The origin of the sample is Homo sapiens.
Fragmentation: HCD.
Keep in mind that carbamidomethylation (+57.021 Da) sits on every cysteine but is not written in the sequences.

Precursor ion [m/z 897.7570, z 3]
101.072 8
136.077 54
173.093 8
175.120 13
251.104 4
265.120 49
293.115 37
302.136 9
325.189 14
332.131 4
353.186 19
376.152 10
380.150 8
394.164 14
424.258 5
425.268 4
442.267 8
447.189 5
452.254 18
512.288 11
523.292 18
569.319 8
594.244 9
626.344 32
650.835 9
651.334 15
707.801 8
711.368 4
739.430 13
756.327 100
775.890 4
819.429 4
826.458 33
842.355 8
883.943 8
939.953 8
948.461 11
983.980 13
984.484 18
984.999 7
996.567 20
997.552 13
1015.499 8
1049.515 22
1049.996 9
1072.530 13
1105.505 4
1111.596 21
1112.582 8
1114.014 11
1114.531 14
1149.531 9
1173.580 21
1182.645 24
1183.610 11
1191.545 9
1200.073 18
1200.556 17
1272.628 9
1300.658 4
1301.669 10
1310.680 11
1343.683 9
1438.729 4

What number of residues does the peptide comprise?
Peptide length = 25 residues.

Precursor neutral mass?
Taking the proton mass 1.00728 off the m/z and then multiplying by 3 gives 2690.249 Da.

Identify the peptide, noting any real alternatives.
  YETAEMAEEAQQQADGLSLGGSHLR (very high, 99%)

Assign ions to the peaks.
imm Q = 101.072, imm Y = 136.077, int TA = 173.093, y1 = 175.120, a2 = 265.120, b2 = 293.115, int ETA = 302.136, int AEM = 332.131, b3-H2O = 376.152, b3 = 394.164, y3 = 425.268, b4-H2O = 447.189, y4 = 512.288, y5 = 569.319, b5 = 594.244, y6 = 626.344, y14-NH3++ = 711.368, y7 = 739.430, y16++ = 819.429, y8 = 826.458, y17++ = 883.943, y18-NH3++ = 939.953, y18++ = 948.461, y19++ = 983.980, y19++ isotope = 984.484, y10 = 996.567, y20++ = 1049.515, y21-NH3++ = 1105.505, y11 = 1111.596, y21++ = 1114.014, y22++ = 1149.531, y12 = 1182.645, y23-NH3++ = 1191.545, y23++ = 1200.073, y13 = 1310.680, y14 = 1438.729

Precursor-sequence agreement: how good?
Calculated m/z: 897.7487; error: +9.3 ppm.